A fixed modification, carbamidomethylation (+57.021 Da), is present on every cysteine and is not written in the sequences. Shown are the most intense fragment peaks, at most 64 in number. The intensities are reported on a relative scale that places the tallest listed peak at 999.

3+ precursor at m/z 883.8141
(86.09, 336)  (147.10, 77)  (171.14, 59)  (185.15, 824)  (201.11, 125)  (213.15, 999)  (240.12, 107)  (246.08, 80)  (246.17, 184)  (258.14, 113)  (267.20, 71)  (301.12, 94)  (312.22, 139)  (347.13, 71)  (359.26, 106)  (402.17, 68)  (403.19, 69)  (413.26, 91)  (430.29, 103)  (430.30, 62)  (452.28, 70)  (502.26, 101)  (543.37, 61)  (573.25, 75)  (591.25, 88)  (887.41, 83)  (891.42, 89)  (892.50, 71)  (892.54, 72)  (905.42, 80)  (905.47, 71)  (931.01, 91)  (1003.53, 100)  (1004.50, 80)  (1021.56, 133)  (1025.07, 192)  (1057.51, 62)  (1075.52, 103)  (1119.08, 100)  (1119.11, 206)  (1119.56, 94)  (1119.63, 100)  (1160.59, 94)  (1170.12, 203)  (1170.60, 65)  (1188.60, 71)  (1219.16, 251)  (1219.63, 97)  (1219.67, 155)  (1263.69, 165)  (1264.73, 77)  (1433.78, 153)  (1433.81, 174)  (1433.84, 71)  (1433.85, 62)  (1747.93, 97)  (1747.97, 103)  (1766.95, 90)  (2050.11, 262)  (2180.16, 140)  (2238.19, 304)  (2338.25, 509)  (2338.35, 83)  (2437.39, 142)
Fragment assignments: 359.26 [y3 +IVK]; 430.30 [y4 +A]; 892.50 [y8]; 1021.56 [y9 +E]; 1263.69 [y11 +NK]; 1433.81 [y13 +GL]; 1747.97 [y16 +NSL]; 931.01 [y17++ +I]; 1025.07 [y19++ +GM]; 2180.16 [y20 +M]; 1119.08 [y21++ +G]; 2338.25 [y22 +T]; 1219.16 [y23++ +V]; 1003.53 [y9-H2O]; 1160.59 [y22-H2O++]; 452.28 [b5-H2O]
Peptide call: IVVTGMGMINSLGLNKEDSFLAIVK - 0.99
Molecular formula: C118H201N29O35S2 | Calculated monoisotopic mass: 2648.4281 Da | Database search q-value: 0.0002 | Protein match: 3-oxoacyl-[acyl-carrier-protein] synthase 2 (F7218_04945, A0A7K1P0I1) | Precursor neutral mass: 2648.420 Da

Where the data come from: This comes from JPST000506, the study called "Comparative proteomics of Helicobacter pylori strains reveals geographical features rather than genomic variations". Conditions of this sample: organism: Helicobacter pylori. Digestion was done with trypsin.